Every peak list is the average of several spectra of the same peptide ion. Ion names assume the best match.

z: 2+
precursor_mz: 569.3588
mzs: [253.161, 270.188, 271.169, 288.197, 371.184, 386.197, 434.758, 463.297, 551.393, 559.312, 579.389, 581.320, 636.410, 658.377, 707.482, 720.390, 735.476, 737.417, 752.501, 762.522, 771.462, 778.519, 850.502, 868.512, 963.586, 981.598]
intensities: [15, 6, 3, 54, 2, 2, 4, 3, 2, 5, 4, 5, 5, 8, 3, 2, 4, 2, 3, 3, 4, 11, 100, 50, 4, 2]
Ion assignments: 253.161 (b(2)-NH3), 270.188 (b(2)), 271.169 (y(2)-NH3), 288.197 (y(2)), 371.184 (internal VGVD), 386.197 (y(3)-NH3), 434.758 (y(8)++), 463.297 (b(4)-NH3), 551.393 (a(5)), 559.312 (y(5)), 579.389 (b(5)), 581.320 (internal PLVGVD), 636.410 (b(6)), 658.377 (y(6)), 707.482 (a(7)), 735.476 (b(7)), 771.462 (y(7)), 850.502 (b(8)), 868.512 (y(8)), 963.586 (b(9))
Hits:
1. LRPLVGVDIR [secure]
Modifications: none
Calculated mass: 1136.7030 Da

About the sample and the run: Taxonomy: Zea mays. Method used for fragmentation: CID.